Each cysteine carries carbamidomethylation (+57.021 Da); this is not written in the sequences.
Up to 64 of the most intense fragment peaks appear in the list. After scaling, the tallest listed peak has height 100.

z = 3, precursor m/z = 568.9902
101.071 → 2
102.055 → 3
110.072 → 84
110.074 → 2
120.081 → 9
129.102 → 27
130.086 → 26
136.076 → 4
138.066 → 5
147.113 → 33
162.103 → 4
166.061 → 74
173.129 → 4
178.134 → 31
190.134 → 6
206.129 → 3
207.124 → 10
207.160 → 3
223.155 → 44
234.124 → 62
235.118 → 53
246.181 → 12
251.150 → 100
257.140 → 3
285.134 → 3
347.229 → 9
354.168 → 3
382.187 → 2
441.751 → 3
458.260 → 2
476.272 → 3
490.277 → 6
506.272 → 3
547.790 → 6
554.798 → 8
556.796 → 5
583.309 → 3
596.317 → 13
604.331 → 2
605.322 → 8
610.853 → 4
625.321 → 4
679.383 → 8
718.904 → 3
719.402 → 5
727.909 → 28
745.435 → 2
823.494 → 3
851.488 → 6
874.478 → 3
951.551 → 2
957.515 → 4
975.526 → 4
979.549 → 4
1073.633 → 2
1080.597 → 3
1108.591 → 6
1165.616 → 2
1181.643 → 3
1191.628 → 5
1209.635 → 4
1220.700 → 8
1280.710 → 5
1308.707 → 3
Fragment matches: 251.150 is b_2; 110.072 is imm. H; 235.118 is int(HP); 223.155 is a_2; 147.113 is y_1; 727.909 is y_12 2+; 129.102 is y_1-H2O; 130.086 is y_1-NH3; 246.181 is y_2; 207.124 is int(HP-CO); 120.081 is imm. F; 347.229 is y_3; 679.383 is y_11 2+; 1220.700 is y_10; 719.402 is y_12-NH3 2+; 625.321 is int(PHFSR); 610.853 is y_10 2+; 476.272 is y_4; 285.134 is int(HF); 718.904 is y_12-H2O 2+; 257.140 is int(HF-CO); 102.055 is imm. E; 382.187 is int(PHF); 1073.633 is y_9; 101.071 is imm. Q; 604.331 is y_5; 458.260 is y_4-H2O
Sequence: LHPHFSRILQETVK
Estimated probability: 0.99
Elemental formula: C78H125N23O20
Calculated monoisotopic mass: 1703.9471 Da
Bonds covered: 9 of 13
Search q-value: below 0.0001
Protein's organism: Mus musculus
Order not fixed by the main ion series: L1-H2, S6-L9

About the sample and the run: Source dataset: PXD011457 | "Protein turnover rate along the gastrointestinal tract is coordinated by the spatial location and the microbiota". This sample is of Mus musculus origin. The sample: fraction: SAX fraction pH 3. The peptides come from proteins digested with trypsin. MS/MS fragmentation: HCD.